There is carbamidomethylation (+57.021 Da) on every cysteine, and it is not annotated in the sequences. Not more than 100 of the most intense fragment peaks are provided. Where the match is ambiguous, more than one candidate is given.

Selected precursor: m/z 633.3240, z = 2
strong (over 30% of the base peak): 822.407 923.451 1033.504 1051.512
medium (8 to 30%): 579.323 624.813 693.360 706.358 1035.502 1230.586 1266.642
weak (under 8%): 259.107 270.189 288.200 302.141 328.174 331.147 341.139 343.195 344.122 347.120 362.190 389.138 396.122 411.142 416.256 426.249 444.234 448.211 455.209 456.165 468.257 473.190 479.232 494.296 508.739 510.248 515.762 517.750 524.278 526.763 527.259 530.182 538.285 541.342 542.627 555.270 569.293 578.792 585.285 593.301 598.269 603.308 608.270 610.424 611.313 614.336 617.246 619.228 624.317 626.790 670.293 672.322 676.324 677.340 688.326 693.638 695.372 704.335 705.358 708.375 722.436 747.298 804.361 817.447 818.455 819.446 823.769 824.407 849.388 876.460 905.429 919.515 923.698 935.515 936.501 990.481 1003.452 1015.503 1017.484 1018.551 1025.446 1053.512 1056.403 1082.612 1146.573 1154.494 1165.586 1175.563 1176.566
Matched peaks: 1051.512 -> y8 | 923.451 -> y7 | 1033.504 -> y8-H2O | 822.407 -> y6 | 693.360 -> y5 | 624.813 -> parent-NH3 2+ | 579.323 -> y4 | 416.256 -> y3 | 517.750 -> y8-NH3 2+ | 624.317 -> parent-H2O 2+ | 343.195 -> b3 | 1146.573 -> y9-H2O | 288.200 -> y2 | 676.324 -> y5-NH3 | 670.293 -> b6-NH3 | 555.270 -> b5-H2O | 444.234 -> b4 | 905.429 -> y7-H2O | 270.189 -> y2-H2O
First choice: TLQTENYQLR
Reliability: 99%
Not ruled out: -
Modified residues: none | Formula: C54H88N16O19 | Calculated monoisotopic mass: 1264.6412 Da | Precursor error: -6.1 ppm | Bonds covered: 7 of 9 | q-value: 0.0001 | Source protein: Putative transcription factor kapC (PDIGIT_LOCUS13564, A0A9W4UP82) | Position in protein: 145-154 | Protein's organism: Periconia digitata | Measured neutral mass: 1264.633 Da

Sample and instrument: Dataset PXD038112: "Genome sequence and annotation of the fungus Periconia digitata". This sample is of Periconia digitata origin. The sample: strain: Y3 (CNCM I-4278); material: mycelium. Protein digestion was performed with trypsin. For these measurements the instrument was timsTOF Pro.